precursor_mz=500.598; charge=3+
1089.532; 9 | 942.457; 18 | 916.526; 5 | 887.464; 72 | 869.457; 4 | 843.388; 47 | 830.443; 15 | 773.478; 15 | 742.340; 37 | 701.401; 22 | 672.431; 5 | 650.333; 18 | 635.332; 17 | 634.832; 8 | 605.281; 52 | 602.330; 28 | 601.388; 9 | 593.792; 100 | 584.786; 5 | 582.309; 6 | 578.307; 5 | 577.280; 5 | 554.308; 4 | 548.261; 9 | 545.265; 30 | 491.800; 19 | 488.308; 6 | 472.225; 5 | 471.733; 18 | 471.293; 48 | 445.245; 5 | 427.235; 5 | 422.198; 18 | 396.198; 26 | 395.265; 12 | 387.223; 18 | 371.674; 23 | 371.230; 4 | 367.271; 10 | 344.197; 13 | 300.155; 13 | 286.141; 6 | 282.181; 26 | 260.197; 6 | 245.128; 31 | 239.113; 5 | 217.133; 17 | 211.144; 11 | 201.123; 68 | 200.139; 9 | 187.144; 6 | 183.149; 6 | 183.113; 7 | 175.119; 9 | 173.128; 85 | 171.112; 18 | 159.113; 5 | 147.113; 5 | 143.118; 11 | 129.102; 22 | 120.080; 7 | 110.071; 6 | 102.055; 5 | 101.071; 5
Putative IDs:
1. TVIPFVTHGGGGMAR [99%]
Molecular formula: C66H106N20O18S | Intensity explained: 58% | Cleavages seen: 9 of 14 | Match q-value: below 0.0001 | Residues whose order the peaks leave open: T1-V2, G10-A14
Fragment ions:
- imm(H), 110.071
- imm(F), 120.080
- a_2, 173.128
- y_1, 175.119
- b_2-H2O, 183.113
- IP-CO internal, 183.149
- b_2, 201.123
- IP internal, 211.144
- PF-CO internal, 217.133
- TH internal, 239.113
- PF internal, 245.128
- PFV internal, 344.197
- y_8^2, 371.674
- y_12^3, 396.198
- y_9^2, 422.198
- PFVT internal, 445.245
- y_10^2, 471.733
- y_11^2, 545.265
- y_6, 548.261
- y_12-H2O^2, 584.786
- y_12^2, 593.792
- y_7, 605.281
- y_13^2, 650.333
- y_8, 742.340
- y_9, 843.388
- y_10, 942.457
- y_11, 1089.532
Apparently also in the isolation window: QVTALVELK/2 at m/z 500.81, with y_1 147.113, y_2 260.197, y_4 488.308, y_5 601.388, y_6 672.431, y_7 773.478

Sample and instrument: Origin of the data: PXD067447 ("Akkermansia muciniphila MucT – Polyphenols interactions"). The material is from Akkermansia muciniphila ATCC BAA-835. Recorded for this sample: strain: MucT (ATCC BAA-835); material: cells; medium: basal medium; treatment: vehicle control; time: 21 h. Protease for the digest: trypsin. Mass spectrometer: Orbitrap Exploris 480. Fragmentation method: HCD.